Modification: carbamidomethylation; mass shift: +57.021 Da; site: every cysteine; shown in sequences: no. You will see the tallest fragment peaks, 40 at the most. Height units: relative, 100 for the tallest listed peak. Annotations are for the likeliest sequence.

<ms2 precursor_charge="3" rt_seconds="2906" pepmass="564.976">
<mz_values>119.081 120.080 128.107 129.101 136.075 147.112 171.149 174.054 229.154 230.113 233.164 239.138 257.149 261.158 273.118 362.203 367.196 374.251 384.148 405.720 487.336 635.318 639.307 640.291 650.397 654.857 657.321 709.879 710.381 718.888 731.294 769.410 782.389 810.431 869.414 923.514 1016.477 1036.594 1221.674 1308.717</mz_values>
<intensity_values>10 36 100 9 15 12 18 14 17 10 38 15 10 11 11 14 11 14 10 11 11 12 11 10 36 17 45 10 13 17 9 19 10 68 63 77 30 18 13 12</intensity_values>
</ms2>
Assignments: 128.107 is a1 | 129.101 is y1-H2O | 136.075 is Imm-Y | 147.112 is y1 | 229.154 is a2 | 230.113 is internal TQ | 239.138 is b2-H2O | 257.149 is b2 | 273.118 is internal SNA | 367.196 is b3-H2O | 374.251 is y3 | 405.720 is y6++ | 487.336 is y4 | 639.307 is b6-H2O | 640.291 is b6-NH3 | 650.397 is y5 | 654.857 is y11++ | 657.321 is b6 | 709.879 is y12-H2O++ | 710.381 is y12-NH3++ | 718.888 is y12++ | 769.410 is y13++ | 810.431 is y6 | 923.514 is y7 | 1036.594 is y8 | 1221.674 is y10 | 1308.717 is y11
Match: [Acetyl]-ITQSNAILCYIARK - near certain
Chemical formula: C74H125N21O22S
Explained intensity: 69%
Cleavages seen: 11 of 13
Precursor neutral mass: 1691.906 Da

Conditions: The sample was sourced from Homo sapiens. Digestion was done with trypsin. Fragmentation | HCD.